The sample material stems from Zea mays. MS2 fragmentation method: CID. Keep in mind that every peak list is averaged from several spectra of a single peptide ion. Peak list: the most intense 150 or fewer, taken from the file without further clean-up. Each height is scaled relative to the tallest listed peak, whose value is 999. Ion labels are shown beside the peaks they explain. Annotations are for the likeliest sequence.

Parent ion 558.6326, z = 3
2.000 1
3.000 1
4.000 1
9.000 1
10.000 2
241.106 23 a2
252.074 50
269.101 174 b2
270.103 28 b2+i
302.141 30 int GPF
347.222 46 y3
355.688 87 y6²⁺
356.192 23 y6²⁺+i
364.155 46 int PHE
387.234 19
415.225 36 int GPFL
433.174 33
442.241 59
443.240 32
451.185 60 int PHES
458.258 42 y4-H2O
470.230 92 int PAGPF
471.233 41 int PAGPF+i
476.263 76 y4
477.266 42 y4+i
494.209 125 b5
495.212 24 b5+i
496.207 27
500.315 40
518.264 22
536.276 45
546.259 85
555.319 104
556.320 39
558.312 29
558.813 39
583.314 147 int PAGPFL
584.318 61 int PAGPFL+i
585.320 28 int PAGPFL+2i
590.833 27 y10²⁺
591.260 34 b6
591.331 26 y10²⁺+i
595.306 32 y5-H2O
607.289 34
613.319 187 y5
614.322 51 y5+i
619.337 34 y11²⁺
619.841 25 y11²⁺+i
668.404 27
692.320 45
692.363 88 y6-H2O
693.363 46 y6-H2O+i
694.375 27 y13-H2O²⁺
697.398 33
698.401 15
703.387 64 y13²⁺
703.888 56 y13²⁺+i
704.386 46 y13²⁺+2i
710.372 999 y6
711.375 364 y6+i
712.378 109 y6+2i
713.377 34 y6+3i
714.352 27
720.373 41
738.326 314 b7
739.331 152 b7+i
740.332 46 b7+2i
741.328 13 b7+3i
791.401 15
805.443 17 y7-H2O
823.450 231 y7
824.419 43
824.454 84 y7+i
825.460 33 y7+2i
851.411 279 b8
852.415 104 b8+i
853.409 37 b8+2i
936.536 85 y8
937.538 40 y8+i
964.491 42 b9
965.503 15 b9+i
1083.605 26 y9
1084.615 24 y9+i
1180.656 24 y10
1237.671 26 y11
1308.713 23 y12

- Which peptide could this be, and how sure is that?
    MHPAGPFLIPHESLK (secure, 99%)

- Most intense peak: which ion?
  m/z 710.372: y6, the last 6 residues (PHESLK), charge 1+.

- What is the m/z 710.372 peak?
  m/z 710.372 represents y6, namely the last 6 residues (PHESLK), charge 1+.

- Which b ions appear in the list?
  b2, b5, b6, b7, b8 and b9.